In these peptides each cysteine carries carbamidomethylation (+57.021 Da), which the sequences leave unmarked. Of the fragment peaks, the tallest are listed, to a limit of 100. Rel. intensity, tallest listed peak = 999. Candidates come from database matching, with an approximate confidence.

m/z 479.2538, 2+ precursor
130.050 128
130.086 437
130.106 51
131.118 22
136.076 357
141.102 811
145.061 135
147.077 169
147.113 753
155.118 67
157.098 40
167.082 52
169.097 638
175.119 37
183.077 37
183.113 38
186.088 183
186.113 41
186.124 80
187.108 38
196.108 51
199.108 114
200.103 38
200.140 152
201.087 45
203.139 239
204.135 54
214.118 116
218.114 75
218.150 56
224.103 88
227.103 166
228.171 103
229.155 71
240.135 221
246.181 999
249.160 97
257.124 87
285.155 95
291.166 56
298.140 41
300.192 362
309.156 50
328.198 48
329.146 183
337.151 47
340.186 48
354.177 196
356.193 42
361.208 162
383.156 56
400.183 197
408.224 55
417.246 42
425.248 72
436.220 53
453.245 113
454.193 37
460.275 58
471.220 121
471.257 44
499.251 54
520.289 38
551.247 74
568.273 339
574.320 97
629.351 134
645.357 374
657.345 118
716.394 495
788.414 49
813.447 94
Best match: GSPAANVDVK
Reliability: 0.99
Molecular formula: C40H68N12O15
Calculated mass: 956.4927 Da
Precursor mass error: +0.4 ppm
Intensity explained: 50%
Bond coverage: 8 of 9
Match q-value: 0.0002
Protein match: Transthyretin (TTR, F6UL68)
Location: 42-51
Residues whose order the peaks leave open: G1-S2
Annotated peaks: 130.086 y1-NH3, 145.061 b2, 147.113 y1, 214.118 a3, 224.103 b3-H2O, 228.171 y2-H2O, 229.155 y2-NH3, 240.135 PAA internal, 246.181 y2, 257.124 AAN internal, 285.155 ANV internal, 329.146 NVD internal, 354.177 PAAN internal, 356.193 AANV internal, 361.208 y3, 400.183 ANVD internal, 453.245 PAANV internal, 460.275 y4, 568.273 PAANVD internal, 574.320 y5, 645.357 y6, 716.394 y7, 813.447 y8

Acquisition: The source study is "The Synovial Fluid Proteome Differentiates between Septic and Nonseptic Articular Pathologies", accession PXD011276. The sample was sourced from Equus caballus. The protease here was trypsin. For these measurements the instrument was Q Exactive.